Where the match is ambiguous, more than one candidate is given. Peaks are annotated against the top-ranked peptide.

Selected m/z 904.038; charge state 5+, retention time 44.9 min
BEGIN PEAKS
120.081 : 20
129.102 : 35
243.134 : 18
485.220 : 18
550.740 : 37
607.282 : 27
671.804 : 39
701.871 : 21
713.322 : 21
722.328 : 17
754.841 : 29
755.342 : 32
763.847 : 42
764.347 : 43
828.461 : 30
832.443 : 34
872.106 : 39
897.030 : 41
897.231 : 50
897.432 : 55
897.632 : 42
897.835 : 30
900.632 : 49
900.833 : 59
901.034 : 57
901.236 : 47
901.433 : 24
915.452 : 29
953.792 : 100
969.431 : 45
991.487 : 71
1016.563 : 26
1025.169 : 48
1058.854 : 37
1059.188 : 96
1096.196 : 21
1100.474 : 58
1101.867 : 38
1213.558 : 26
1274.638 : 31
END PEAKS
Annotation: y7+ (828.461), y11+ (1274.638), y12++ (701.871), y23+++ (915.452), y24+++ (953.792), y25+++ (991.487), y26+++ (1025.169), y27+++ (1058.854), y28+++ (1101.867), b8+ (969.431), b8++ (485.220), b9+ (1100.474), b9++ (550.740), b10+ (1213.558), b10++ (607.282), b11++ (671.804), b12++ (722.328), b12-H2O++ (713.322), b13-H2O++ (763.847), precursor-NH3^5 (900.632), int(IE) (243.134), F immonium (120.081), b13-H2O++ isotope (764.347), precursor-NH3^5 isotope (900.833), precursor-NH3^5 2nd isotope (901.034), precursor-NH3^5 3rd isotope (901.236), y27+++ isotope (1059.188)
Sequence: SDFSKFQEMIETTLDMDQVENHEFLVKPSFDPNLSELR [probable]
PTMs: none
Elemental formula: C199H303N49O67S2
Explained intensity: 71%
Bond coverage: 11 of 37
Species: Homo sapiens

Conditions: The sample is from Homo sapiens. Conditions of this sample: clinical group: histologically normal; time: fetal; material: ovary; extract: basic reversed-phase peptide fractionation; method: basic reversed-phase fractionation, LTQ Orbitrap Velos; fraction: 13. Digestion: trypsin. Frag. method: HCD.